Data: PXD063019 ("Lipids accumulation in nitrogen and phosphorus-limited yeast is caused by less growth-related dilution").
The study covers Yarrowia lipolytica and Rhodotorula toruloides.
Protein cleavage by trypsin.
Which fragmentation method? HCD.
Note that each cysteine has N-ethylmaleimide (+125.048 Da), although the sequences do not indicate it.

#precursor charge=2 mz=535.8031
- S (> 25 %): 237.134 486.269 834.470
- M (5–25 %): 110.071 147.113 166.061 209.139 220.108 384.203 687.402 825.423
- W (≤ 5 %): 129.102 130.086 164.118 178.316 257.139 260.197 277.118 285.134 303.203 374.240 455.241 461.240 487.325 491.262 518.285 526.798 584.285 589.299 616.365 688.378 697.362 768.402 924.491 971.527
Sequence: VHFAELAGVK
Match confidence: 99%
Elemental formula: C50H79N13O13 | Precursor mass error: -0.4 ppm | Bond coverage: 9 of 9 | Precursor neutral mass: 1069.592 Da | Termini: one end was not made by the enzyme | Order not fixed by the main ion series: none
Assigned peaks: imm. H = 110.071 | y1-H2O = 129.102 | y1-NH3 = 130.086 | y1 = 147.113 | a2 = 209.139 | b2 = 237.134 | int HF-CO = 257.139 | int HF = 285.134 | y3 = 303.203 | y4 = 374.240 | b3 = 384.203 | b4 = 455.241 | int FAEL = 461.240 | y9(2+) = 486.269 | y5 = 487.325 | parent-H2O(2+) = 526.798 | b5 = 584.285 | y6 = 616.365 | y7 = 687.402 | b6 = 697.362 | b7 = 768.402 | b8 = 825.423 | y8 = 834.470 | b9 = 924.491 | y9 = 971.527